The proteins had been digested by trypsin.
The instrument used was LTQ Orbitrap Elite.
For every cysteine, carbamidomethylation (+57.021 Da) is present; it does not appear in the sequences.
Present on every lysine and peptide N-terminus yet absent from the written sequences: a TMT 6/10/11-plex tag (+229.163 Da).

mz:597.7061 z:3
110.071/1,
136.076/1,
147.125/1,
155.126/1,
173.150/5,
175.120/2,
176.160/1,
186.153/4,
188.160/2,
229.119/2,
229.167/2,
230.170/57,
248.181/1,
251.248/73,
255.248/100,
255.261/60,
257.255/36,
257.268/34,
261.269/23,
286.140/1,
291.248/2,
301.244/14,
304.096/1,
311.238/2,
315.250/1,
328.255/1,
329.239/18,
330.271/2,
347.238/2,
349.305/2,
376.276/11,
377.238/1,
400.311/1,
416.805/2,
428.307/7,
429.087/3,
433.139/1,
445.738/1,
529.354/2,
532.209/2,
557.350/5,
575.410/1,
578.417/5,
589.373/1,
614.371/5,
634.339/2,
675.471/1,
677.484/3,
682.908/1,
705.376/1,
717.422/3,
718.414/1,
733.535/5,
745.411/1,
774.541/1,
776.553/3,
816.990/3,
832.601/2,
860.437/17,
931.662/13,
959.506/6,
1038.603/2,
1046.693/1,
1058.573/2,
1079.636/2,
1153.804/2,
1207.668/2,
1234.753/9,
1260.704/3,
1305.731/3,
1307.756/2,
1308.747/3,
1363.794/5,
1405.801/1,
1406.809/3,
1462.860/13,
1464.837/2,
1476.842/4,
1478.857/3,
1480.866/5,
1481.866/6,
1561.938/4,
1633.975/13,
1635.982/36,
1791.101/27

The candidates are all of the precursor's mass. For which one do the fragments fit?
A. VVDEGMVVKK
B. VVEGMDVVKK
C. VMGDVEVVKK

B, namely VVEGMDVVKK. b and y ions that find a matching peak: 12 for A, 18 for B and 10 for C.

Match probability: 0.99
Identified fragments:
* 230.170 = cleaved tag
* 301.244 = a1
* 329.239 = b1
* 376.276 = y1
* 400.311 = a2
* 416.805 = y3++
* 428.307 = b2
* 529.354 = a3
* 557.350 = b3
* 589.373 = y6++
* 614.371 = b4
* 733.535 = y2
* 745.411 = b5
* 832.601 = y3
* 860.437 = b6
* 931.662 = y4
* 959.506 = b7
* 1046.693 = y5
* 1058.573 = b8
* 1234.753 = y7
* 1363.794 = y8
* 1462.860 = y9
* 1791.101 = parent